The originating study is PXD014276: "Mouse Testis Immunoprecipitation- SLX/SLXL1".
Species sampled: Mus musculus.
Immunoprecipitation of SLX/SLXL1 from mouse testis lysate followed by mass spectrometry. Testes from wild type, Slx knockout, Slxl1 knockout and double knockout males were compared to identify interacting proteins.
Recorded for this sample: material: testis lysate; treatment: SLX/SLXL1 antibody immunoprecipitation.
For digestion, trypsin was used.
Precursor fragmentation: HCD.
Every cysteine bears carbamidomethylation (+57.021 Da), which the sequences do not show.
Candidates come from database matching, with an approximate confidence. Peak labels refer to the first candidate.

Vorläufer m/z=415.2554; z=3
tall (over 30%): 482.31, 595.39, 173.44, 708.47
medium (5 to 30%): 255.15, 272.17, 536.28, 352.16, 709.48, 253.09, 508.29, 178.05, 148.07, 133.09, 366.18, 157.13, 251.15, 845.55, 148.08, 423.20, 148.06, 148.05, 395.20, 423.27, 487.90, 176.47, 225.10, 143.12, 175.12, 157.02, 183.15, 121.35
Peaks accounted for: 175.12 is y1; 272.17 is y2; 482.31 is y4; 595.39 is y5; 708.47 is y6; 423.27 is y7++; 536.28 is b5; 255.15 is y2-NH3; 157.13 is a2; 508.29 is a5; 225.10 is internal-DH-CO; 251.15 is internal-HL; 253.09 is internal-DH; 352.16 is internal-VDH; 366.18 is internal-DHL; 423.20 is internal-AVDH
Best candidate: IAVDHLLPIPR (99%)
Modifications: none; Formula: C58H98N16O14; Calculated monoisotopic mass: 1242.7448 Da; Error: -0.4 ppm; Protein match: Tudor domain-containing protein 6 (Tdrd6, P61407); Peptide ends: one end was not made by the enzyme; Order not fixed by the main ion series: I1-D4, P8-I9